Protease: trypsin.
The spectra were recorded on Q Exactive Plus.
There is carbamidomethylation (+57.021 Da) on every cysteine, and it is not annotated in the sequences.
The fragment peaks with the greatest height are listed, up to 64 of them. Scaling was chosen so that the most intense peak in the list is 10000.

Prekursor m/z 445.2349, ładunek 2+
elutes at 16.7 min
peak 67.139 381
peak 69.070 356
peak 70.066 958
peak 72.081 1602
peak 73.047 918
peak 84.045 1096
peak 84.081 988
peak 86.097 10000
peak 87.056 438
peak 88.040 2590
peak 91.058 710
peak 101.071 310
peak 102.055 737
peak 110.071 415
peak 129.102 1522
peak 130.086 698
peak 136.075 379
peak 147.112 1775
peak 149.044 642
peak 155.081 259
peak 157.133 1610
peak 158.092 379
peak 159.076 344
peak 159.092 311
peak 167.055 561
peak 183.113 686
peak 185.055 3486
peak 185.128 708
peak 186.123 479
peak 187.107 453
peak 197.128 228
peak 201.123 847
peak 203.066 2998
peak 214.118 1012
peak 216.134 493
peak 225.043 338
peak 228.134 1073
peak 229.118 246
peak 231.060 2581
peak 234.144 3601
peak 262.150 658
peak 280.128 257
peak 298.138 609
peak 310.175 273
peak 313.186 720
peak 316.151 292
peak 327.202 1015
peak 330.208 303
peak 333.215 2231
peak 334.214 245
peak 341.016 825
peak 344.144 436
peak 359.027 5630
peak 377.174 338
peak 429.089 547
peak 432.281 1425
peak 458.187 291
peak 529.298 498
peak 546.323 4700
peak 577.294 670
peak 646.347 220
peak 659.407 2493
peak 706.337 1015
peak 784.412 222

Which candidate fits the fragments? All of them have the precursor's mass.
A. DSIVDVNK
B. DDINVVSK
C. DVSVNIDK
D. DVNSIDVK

Selected: B, DDINVVSK. Match counts for b and y ions: 3 for A, 10 for B, 1 for C and 1 for D.

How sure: 99%
Peak assignments:
- 72.081: immonium V
- 84.081: immonium K-NH3
- 86.097: immonium L/I
- 87.056: immonium N
- 88.040: a1+
- 129.102: y1-H2O+
- 130.086: y1-NH3+
- 147.112: y1+
- 186.123: int(NV-CO)
- 187.107: int(VS)
- 201.123: int(DI-CO)
- 203.066: a2+
- 214.118: int(NV)
- 216.134: y2-H2O+
- 228.134: int(IN)
- 229.118: int(DI)
- 231.060: b2+
- 234.144: y2+
- 313.186: int(NVV)
- 316.151: a3+
- 327.202: int(INV)
- 330.208: y6++
- 333.215: y3+
- 344.144: b3+
- 432.281: y4+
- 458.187: b4+
- 529.298: y5-NH3+
- 546.323: y5+
- 659.407: y6+